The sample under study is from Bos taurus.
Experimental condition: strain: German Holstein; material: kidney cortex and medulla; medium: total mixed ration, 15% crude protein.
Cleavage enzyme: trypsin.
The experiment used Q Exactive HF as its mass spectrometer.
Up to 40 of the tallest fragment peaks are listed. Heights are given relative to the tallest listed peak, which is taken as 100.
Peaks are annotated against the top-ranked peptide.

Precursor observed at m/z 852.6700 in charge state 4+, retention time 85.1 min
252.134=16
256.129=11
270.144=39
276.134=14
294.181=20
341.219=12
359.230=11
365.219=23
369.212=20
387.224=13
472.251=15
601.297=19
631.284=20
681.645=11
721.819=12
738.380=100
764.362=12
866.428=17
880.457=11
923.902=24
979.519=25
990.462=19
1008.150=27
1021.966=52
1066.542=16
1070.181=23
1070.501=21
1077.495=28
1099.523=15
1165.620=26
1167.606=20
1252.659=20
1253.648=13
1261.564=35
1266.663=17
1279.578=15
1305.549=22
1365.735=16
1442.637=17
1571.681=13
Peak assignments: 294.181 (y2), 365.219 (y3), 738.380 (y6), 990.462 (y8), 1077.495 (y9), 1279.578 (y10), 1442.637 (y11), 721.819 (y11²⁺), 1571.681 (y12), 923.902 (y14²⁺), 1021.966 (y16²⁺), 681.645 (y16³⁺), 387.224 (b4), 1167.606 (b11), 1266.663 (b12), 1365.735 (b13), 1261.564 (y10-H2O), 631.284 (y10-H2O²⁺), 270.144 (b3-H2O), 369.212 (b4-H2O), 359.230 (a4), 276.134 (internal-FQ), 341.219 (internal-LLN), 472.251 (internal-PVFQ), 601.297 (internal-PVFQE), 764.362 (internal-PVFQEY)
Ranked matches:
- LSSVLLNSHTDVVPVFQEYW(+15.99)SHDPFEAFK (40%)
Neutral mass: 3406.651 Da